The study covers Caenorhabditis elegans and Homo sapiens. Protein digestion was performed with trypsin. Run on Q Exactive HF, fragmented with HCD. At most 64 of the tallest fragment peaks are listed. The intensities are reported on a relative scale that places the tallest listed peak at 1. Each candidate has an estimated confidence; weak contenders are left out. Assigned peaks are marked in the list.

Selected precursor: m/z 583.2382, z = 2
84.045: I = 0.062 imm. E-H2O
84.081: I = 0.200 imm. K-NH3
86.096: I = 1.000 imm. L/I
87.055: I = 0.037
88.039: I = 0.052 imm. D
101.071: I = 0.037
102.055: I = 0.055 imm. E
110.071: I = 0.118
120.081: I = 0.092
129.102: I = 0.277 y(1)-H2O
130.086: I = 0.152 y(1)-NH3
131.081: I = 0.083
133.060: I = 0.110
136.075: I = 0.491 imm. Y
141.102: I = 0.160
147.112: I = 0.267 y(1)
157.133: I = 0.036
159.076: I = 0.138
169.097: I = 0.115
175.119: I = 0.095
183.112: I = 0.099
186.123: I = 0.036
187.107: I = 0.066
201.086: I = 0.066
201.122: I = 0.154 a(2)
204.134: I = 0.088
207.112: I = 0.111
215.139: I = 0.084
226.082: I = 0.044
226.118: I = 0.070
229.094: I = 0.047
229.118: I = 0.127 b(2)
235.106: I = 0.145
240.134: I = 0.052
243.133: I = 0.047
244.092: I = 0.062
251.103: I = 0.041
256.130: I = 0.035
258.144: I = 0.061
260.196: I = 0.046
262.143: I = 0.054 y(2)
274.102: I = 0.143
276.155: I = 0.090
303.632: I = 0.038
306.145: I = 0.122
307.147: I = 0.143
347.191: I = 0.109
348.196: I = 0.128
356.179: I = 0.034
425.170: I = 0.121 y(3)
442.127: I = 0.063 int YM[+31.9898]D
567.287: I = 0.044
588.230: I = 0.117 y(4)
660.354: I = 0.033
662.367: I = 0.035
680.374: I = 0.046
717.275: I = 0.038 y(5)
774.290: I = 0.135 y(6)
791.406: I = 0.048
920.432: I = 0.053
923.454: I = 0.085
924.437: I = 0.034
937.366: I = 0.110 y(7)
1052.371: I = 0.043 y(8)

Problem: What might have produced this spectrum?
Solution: IDYGEYM[+31.9898]DK (strong)